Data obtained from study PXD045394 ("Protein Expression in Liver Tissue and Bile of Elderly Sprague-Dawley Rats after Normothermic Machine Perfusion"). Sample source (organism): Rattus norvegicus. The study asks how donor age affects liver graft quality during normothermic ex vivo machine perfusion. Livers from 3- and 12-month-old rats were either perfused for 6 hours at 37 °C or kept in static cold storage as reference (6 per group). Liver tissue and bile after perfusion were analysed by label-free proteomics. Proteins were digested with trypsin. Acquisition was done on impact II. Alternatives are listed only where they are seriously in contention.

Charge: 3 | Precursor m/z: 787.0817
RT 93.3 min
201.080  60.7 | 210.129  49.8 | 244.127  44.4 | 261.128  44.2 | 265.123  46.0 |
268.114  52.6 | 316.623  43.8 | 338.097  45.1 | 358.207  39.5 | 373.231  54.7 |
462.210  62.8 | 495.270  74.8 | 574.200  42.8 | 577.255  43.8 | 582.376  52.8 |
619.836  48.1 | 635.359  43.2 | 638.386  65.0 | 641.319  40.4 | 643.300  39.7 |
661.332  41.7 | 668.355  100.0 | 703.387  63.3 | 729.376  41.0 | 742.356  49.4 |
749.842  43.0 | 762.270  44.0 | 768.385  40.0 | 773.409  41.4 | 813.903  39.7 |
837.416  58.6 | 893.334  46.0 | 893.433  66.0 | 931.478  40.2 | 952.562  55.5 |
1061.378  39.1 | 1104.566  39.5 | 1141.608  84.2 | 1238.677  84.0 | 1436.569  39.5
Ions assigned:
ion	m/z
y9	931.48
y11	1141.61
y12	1238.68
y12²⁺	619.84
y13²⁺	668.36
b4	495.27
y2-NH3	244.13
b7-H2O	893.43
Sequences that fit:
1. HPFIEWTLPPPLNSGLDLANK	probable
Modified residues: none
Calculated monoisotopic mass: 2358.2372 Da
Error: -5.9 ppm
Backbone bonds with an ion: 5 of 20
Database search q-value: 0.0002
Protein: Sulfotransferase (Sult1c3, A0ABK0LBZ6)
Protein's organism: Rattus norvegicus
Stretches of unproven order: H1-I4, E5-L8, P11-L12, N13-K21